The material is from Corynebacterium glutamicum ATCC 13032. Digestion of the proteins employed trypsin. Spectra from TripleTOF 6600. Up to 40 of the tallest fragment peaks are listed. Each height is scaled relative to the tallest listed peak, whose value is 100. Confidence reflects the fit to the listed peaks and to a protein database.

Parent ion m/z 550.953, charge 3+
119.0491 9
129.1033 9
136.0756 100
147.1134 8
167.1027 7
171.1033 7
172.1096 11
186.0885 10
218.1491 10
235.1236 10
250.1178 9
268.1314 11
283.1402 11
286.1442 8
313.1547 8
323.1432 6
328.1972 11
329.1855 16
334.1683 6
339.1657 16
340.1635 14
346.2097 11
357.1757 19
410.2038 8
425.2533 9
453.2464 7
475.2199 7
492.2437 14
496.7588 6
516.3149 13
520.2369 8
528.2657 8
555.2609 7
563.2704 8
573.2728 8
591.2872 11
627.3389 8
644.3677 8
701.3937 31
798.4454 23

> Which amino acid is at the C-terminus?
Lysine [K].

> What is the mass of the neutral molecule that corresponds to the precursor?
1649.837 Da, calculated as (m/z − 1.00728) × 3.

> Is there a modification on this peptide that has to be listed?
Modifications to report: none.

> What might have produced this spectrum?
APSTAYVYPGQGIQAK (secure)

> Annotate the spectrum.
y(1)-H2O	129.1033
Y immonium	136.0756
y(1)	147.1134
internal-GQ	186.0885
y(2)	218.1491
internal-PGQ	283.1402
y(3)-H2O	328.1972
y(3)-NH3	329.1855
b(4)-H2O	339.1657
internal-PGQG	340.1635
y(3)	346.2097
b(4)	357.1757
b(5)-H2O	410.2038
internal-PGQGI	453.2464
y(5)	516.3149
internal-PSTAY	520.2369
b(6)-H2O	573.2728
b(6)	591.2872
y(6)-NH3	627.3389
y(6)	644.3677
y(7)	701.3937
y(8)	798.4454

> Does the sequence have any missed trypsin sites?
Count: 0.

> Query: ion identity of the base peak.
Ion: Y immonium. m/z: 136.0756. Corresponds to the immonium ion of tyrosine.

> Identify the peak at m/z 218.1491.
Ion y(2) is the peak at m/z 218.1491: the last 2 residues (AK), charge 1+.

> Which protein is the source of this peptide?
3-oxoacyl-(Acyl-carrier-protein) synthase (Cgl0836, Q8NS46), residues 1260 to 1275.